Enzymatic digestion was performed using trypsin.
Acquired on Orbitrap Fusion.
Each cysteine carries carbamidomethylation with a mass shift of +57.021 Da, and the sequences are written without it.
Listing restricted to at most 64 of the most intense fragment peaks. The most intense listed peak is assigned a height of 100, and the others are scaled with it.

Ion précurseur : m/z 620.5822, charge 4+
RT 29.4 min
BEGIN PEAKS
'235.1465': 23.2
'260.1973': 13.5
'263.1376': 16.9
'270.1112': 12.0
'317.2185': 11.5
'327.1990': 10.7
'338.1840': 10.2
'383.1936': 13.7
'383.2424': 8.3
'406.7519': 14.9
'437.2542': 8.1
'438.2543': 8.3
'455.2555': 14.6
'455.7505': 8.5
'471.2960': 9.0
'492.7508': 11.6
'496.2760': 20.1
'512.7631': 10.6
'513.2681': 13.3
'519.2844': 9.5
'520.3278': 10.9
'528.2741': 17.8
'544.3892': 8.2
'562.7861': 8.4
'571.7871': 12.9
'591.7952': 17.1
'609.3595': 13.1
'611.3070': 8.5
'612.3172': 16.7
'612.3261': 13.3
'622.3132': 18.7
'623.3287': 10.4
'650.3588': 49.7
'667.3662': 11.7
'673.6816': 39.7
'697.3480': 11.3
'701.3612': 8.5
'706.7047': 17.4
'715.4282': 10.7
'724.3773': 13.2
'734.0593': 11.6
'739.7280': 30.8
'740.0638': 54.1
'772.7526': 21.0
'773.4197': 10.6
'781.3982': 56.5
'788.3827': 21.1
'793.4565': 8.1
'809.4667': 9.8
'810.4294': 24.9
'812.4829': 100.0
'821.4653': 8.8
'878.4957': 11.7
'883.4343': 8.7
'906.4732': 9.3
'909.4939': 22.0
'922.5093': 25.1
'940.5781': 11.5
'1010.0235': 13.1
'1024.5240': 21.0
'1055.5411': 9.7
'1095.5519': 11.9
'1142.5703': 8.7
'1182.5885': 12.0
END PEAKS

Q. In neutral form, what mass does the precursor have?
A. 2478.300 Da, found by subtracting 1.00728 from the m/z and multiplying the difference by 4.

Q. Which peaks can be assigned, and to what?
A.
338.1840	y2 +YR
437.2542	y3 +V
650.3588	y5 +NV
781.3982	y6 +M
909.4939	y7 +K
455.2555	y7(2+)
1024.5240	y8 +D
512.7631	y8(2+)
1095.5519	y9 +A
1182.5885	y10 +S
591.7952	y10(2+)
883.4343	y16(2+)
1010.0235	y18(2+) +PR
673.6816	y18(3+)
706.7047	y19(3+) +V
739.7280	y20(3+) +V
772.7526	y21(3+) +V
263.1376	b2 +YV
519.2844	y4-NH3
793.4565	b7-H2O
906.4732	b17-H2O(2+)
235.1465	a2
513.2681	y8(2+) M+1
740.0638	y20(3+) M+1

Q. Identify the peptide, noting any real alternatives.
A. YVVVPRPNSATISADKMNVVYR - 0.99

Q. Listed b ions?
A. b2.